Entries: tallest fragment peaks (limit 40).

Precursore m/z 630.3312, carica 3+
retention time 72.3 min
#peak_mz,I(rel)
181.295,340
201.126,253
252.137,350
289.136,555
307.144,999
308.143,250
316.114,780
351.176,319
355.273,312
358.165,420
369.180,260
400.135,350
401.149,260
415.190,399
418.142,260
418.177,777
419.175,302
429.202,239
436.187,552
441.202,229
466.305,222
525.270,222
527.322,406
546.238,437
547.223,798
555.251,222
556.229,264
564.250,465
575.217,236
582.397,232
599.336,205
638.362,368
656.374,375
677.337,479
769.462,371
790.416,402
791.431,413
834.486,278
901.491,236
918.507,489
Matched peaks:
307.144,y(2) +C(+57.02)K
436.187,y(3) +E
564.250,y(4) +Q
677.337,y(5) +L
790.416,y(6) +L
918.507,y(7) +K
289.136,y(2)-18
418.177,y(3)-18
546.238,y(4)-18
547.223,y(4)-17
901.491,y(7)-17
201.126,a(2)
316.114,internal EDA
355.273,internal KLL
358.165,internal IED
418.142,internal QEC(+57.02)
429.202,internal IEDA
Candidates:
1. DINTIEDAVKLLQEC(+57.02)K (90%)
Modified residues: carbamidomethylation on C15 | Elemental formula: C80H137N21O29S | Mass error: +5.6 ppm | Explained intensity: 55% | Bond coverage: 6 of 15 | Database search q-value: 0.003 | Protein's organism: Homo sapiens

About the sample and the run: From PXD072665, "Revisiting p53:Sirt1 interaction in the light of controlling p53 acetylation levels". The sample analysed here came from Homo sapiens. Sample conditions: material: recombinant Sirt1; treatment: DSBU cross-linking; extract: AspN and trypsin digest. Cleaved with trypsin.